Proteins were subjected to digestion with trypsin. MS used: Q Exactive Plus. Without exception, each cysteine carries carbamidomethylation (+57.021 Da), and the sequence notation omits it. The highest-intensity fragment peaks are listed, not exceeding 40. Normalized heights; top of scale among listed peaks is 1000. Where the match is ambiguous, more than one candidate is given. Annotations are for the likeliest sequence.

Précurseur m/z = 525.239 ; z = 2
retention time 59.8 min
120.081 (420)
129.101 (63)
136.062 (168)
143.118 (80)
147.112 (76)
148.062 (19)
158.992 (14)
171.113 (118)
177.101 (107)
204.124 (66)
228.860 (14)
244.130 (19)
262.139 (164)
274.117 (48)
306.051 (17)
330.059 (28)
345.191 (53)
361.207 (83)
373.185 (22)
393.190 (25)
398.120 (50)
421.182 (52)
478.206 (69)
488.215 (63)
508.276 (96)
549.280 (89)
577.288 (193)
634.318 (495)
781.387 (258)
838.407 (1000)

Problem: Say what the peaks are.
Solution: 147.11 is y(1) +K, 262.14 is y(2) +D, 361.21 is y(3) +V, 508.28 is y(4) +F, 171.11 is b(2) +IG, 129.10 is y(1)-H2O, 244.13 is y(2)-H2O, 634.32 is y(6)-H3PO4, 781.39 is y(7)-H3PO4, 838.41 is y(8)-H3PO4, 143.12 is a(2), 120.08 is imm. F

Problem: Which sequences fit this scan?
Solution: IGFGS[Phospho]FVDK
Conf.: 0.95

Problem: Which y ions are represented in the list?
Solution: y1, y2, y3 and y4.

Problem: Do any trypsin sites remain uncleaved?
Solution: Missed cleavages: none.